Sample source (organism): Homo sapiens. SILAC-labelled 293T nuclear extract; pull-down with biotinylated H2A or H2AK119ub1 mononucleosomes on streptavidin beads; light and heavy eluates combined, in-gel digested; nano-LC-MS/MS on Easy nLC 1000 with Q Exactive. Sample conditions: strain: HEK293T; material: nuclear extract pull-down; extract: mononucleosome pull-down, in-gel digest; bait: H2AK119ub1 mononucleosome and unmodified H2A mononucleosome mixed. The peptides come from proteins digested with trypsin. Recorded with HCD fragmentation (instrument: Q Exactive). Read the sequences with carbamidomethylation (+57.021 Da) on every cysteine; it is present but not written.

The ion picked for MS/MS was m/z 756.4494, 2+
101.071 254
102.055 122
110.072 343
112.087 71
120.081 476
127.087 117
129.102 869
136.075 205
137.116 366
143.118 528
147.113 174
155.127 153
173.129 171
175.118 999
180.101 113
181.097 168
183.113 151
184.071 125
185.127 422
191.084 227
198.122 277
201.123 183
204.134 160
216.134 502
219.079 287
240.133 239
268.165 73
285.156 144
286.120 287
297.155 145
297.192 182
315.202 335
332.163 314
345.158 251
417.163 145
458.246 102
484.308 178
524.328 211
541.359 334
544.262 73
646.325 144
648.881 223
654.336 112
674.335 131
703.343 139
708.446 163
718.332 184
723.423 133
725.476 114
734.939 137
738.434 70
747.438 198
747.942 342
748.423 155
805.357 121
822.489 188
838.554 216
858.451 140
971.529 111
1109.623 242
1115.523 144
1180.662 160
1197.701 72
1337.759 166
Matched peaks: {"immonium E": 102.055, "immonium R-NH3": 112.087, "y1": 175.118, "b2-H2O": 198.122, "b2": 216.134, "b3-H2O": 297.192, "b3": 315.202, "y8++": 484.308, "y4-NH3": 524.328, "y4": 541.359, "y11++": 648.881, "b6": 674.335, "y6-NH3": 708.446, "y6": 725.476, "parent-H2O++": 747.438, "parent-NH3++": 747.942, "y7": 838.554, "b8": 858.451, "b9": 971.529, "y10-NH3": 1180.662, "y10": 1197.701, "b12": 1337.759}
Peptide: SKVTEEIAIPLRR
Reliability: near certain, 99%
Could also be: n/a
Modifications: none; Monoisotopic mass: 1510.8831 Da; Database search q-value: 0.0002; Protein: ATPase family AAA domain-containing protein 5 (ATAD5, Q96QE3); Observed mass: 1510.884 Da